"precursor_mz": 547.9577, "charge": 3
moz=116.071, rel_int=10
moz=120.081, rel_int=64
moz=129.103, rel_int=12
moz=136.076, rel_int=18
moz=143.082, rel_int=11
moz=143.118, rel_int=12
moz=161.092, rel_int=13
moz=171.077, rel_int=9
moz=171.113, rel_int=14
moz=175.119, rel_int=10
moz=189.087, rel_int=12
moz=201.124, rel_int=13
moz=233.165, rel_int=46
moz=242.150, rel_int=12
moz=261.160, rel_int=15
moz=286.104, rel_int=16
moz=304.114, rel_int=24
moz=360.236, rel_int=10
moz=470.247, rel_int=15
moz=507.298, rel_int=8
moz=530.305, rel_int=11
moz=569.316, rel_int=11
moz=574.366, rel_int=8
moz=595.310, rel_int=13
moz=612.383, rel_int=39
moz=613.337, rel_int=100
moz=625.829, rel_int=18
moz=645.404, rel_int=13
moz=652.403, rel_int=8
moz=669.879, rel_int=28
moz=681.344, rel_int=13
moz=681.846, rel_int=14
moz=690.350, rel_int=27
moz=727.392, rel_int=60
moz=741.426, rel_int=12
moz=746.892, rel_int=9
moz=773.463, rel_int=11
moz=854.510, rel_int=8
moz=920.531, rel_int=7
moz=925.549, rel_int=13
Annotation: 175.12 [y1 +R] | 530.31 [y4 +INQ] | 507.30 [y8 2+] | 669.88 [y11 2+ +IPD] | 727.39 [y12 2+ +D] | 189.09 [b2 +ST] | 304.11 [b3 +D] | 171.08 [b2-H2O] | 286.10 [b3-H2O] | 161.09 [a2]
Likeliest peptide: STDIPDRLVDINQR (0.90)
Mods: none
Calculated mass: 1640.8482 Da
Explained intensity: 25%
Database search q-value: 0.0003
From protein: Serine/threonine-protein kinase polo (polo, P52304)
Location: 9-22
Organism: Drosophila melanogaster
Order taken from the database: S1-T2, I4-D6, R7-D10, I11-Q13
Likely co-fragmented peptide: FLESQDFQATIGKR, 3+, precursor 547.29. Ions: 261.16 [b2] | 360.24 [y3] | 574.37 [y5] | 645.40 [y6] | 773.46 [y7] | 920.53 [y8]

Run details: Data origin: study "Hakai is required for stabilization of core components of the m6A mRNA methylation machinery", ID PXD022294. The sample is from Drosophila melanogaster. Recorded for this sample: strain: S2R+; material: cells; silac mix: Hakai knockdown (heavy) vs lacZ control knockdown (light), forward. The peptides come from proteins digested with trypsin. Instrument: Q Exactive Plus (fragmentation by HCD).